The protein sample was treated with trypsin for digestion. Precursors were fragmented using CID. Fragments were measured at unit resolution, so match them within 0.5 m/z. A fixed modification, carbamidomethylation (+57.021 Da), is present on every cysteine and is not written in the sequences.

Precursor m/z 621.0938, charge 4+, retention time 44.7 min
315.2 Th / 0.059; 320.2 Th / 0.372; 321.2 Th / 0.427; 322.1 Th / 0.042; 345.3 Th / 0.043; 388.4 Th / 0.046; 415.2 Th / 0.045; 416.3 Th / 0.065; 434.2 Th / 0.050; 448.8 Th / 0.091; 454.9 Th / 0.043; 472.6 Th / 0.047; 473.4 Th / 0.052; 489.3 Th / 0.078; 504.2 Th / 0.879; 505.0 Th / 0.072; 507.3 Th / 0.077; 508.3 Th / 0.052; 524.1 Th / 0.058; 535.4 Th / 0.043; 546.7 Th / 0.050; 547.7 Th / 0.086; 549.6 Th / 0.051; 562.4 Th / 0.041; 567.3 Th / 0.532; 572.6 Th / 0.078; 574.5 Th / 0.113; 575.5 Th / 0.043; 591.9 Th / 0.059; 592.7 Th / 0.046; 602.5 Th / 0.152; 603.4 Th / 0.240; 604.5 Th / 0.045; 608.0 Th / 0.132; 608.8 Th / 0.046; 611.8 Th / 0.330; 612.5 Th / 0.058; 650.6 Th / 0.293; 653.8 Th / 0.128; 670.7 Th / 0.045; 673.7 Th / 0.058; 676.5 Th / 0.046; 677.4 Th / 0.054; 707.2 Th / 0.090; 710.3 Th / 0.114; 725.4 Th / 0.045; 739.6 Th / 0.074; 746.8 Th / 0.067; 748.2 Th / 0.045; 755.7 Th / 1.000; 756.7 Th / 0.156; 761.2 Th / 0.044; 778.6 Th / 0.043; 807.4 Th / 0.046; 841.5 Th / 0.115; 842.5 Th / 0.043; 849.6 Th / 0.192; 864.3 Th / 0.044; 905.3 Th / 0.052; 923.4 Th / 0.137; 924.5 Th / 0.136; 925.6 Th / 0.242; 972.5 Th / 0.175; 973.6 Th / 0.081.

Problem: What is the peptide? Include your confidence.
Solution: SEHGLLFGMPIGVKDNIVTKGLR (0.99)

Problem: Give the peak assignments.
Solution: y(3) = 345.3, y(4) = 473.4, y(14)^3 = 504.2, y(15)^3 = 547.7, y(5) = 574.5, y(5) 13C = 575.5, b(11)^2 = 591.9, y(12)^2 = 650.6, y(18)^3 = 653.8, y(13)^2 = 707.2, y(20)^3 = 710.3, y(14)^2 = 755.7, b(8) = 841.5, b(8) 13C = 842.5, y(16)^2 = 849.6, y(17)^2 = 923.4, b(9) = 972.5, b(9) 13C = 973.6